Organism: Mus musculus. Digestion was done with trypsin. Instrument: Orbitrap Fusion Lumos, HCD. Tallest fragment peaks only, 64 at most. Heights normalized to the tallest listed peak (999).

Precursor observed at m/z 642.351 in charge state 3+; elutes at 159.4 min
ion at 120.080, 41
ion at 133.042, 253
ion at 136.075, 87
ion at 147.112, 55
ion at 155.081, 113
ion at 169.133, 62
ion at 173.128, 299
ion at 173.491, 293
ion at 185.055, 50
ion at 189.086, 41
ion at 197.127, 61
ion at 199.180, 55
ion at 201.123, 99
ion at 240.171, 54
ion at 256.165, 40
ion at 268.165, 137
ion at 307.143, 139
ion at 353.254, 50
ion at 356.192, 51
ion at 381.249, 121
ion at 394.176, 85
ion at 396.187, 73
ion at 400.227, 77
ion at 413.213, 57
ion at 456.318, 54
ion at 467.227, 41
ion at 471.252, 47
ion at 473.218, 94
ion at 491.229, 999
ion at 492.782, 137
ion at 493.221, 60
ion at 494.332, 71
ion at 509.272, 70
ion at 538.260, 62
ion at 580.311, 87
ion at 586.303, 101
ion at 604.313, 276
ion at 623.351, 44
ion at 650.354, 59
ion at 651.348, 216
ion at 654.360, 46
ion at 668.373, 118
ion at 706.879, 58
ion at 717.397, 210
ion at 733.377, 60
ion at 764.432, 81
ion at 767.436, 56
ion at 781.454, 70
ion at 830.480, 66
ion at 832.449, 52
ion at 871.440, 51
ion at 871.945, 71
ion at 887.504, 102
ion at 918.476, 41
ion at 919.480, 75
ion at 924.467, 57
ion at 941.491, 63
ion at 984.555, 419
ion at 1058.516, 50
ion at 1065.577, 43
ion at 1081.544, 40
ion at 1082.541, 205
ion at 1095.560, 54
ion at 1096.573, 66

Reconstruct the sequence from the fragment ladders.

Charge 3+ and m/z 642.351 put the neutral mass of the precursor at 1924.031 Da.

y ladder (C-terminus first), start = water + proton (19.018):
y1 147.112: +128.094 = K
y2 307.143: +160.031 = C(+57.02)
y3 394.176: +87.033 = S
y4 491.229: +97.053 = P
y5 604.313: +113.084 = L/I
y6 717.397: +113.084 = L/I
y7 830.480: +113.083 = L/I
y8 887.504: +57.024 = G
y9 984.555: +97.051 = P
Between the last y ion and the whole peptide (MH+): 940.48 = a gap that this step does not resolve

b ladder, read from the N-terminal end, beginning with a proton (1.007):
b? 356.192: +355.185 = a gap that this step does not resolve
b? 413.213: +57.021 = G
b? 668.373: +255.160 = maybe R + V; order not shown
b? 781.454: +113.081 = L/I
b? 941.491: +160.037 = C(+57.02)
b? 1095.560: +154.069 = maybe G + P; order not shown

Putting the steps together: [355.185 Da]G[255.160 Da]LC[Carbamidomethyl]PGLLLPSC[Carbamidomethyl]K. This is not a full sequence. Each L may be isoleucine.

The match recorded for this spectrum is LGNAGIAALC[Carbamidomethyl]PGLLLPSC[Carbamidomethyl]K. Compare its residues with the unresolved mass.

LGNA accounts for the 355.185 gap (calc. 355.186).
IAA accounts for the 255.160 gap (calc. 255.158).
The peptide's calculated mass is 1924.027 Da.

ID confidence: 99%
Peak labels:
147.11,y1
307.14,y2
394.18,y3
491.23,y4
604.31,y5
717.40,y6
830.48,y7
887.50,y8
984.56,y9
492.78,y9^2
356.19,b4
413.21,b5
668.37,b8
781.45,b9
941.49,b10
1095.56,b12
473.22,y4-H2O
586.30,y5-H2O
396.19,b5-NH3
509.27,b6-NH3
580.31,b7-NH3
651.35,b8-NH3
764.43,b9-NH3
924.47,b10-NH3
155.08,internal PG
256.17,internal IAA
268.17,internal PGL
381.25,internal PGLL
494.33,internal PGLLL
133.04,immonium C(cam)